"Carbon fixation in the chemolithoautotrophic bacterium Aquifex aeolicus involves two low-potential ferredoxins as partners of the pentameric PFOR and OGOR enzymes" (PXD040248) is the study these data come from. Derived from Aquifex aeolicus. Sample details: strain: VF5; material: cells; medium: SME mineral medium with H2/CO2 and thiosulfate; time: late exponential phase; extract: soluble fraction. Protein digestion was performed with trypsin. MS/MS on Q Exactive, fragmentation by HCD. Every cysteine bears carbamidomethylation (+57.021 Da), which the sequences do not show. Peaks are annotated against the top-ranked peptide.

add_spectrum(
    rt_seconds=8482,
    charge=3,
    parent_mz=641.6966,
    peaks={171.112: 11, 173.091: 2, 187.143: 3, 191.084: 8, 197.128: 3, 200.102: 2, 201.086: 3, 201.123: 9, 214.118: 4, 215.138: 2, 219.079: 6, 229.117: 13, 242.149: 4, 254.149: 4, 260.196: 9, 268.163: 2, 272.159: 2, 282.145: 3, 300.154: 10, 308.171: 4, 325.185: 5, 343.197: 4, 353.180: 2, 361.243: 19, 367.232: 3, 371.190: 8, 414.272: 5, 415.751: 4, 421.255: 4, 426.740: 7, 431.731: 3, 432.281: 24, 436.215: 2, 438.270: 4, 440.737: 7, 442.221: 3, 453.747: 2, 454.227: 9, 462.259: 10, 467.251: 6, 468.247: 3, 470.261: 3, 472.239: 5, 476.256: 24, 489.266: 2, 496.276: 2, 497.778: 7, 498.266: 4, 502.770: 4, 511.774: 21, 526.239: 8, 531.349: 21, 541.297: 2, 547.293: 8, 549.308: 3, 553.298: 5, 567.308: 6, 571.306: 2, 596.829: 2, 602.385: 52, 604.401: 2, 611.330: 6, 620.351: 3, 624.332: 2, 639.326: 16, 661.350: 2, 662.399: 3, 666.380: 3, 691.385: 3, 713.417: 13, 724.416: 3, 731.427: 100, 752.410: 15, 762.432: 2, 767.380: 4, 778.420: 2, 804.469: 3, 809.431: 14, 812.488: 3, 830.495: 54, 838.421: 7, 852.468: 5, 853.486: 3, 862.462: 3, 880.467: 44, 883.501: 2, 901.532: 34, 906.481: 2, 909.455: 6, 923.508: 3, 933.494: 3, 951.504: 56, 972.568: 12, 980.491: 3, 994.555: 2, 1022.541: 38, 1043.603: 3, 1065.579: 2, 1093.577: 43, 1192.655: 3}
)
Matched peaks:
260.20 y2 +IK
361.24 y3 +T
432.28 y4 +A
531.35 y5 +V
602.39 y6 +A
731.43 y7 +E
830.50 y8 +V
415.75 y8^2+
901.53 y9 +A
972.57 y10 +A
1043.60 y11 +A
219.08 b2 +SM
526.24 b5 +IGH
639.33 b6 +L
752.41 b7 +L
809.43 b8 +G
880.47 b9 +A
440.74 b9^2+
951.50 b10 +A
476.26 b10^2+
1022.54 b11 +A
511.77 b11^2+
1093.58 b12 +A
547.29 b12^2+
1192.66 b13 +V
596.83 b13^2+
661.35 b14^2+ +E
414.27 y4-H2O
713.42 y7-H2O
812.49 y8-H2O
549.31 y12-NH3^2+
862.46 b9-H2O
431.73 b9-H2O^2+
933.49 b10-H2O
467.25 b10-H2O^2+
502.77 b11-H2O^2+
191.08 a2
611.33 a6
724.42 a7
852.47 a9
923.51 a10
1065.58 a12
171.11 internal IG
173.09 internal AT
187.14 internal TI-CO
197.13 internal TI-H2O
200.10 internal GAA
201.09 internal EA
201.12 internal VE-CO
214.12 internal AAA
215.14 internal TI
229.12 internal VE
242.15 internal LGA
254.15 internal VAT-H2O
272.16 internal VAT
282.15 internal AVE-H2O
300.15 internal AVE
308.17 internal IGH
343.20 internal AVAT
371.19 internal AAVE
421.26 internal IGHL
Likeliest peptide: SMIGHLLGAAAAVEAVATIK (0.99)
Molecular formula: C85H147N23O25S; Precursor error: +1.1 ppm; Share of listed intensity explained: 85%; Bonds covered: 15 of 19; Source protein: 3-oxoacyl-[acyl-carrier-protein] synthase 2 (fabF, O67612); Protein positions: 338-357; Species: Aquifex aeolicus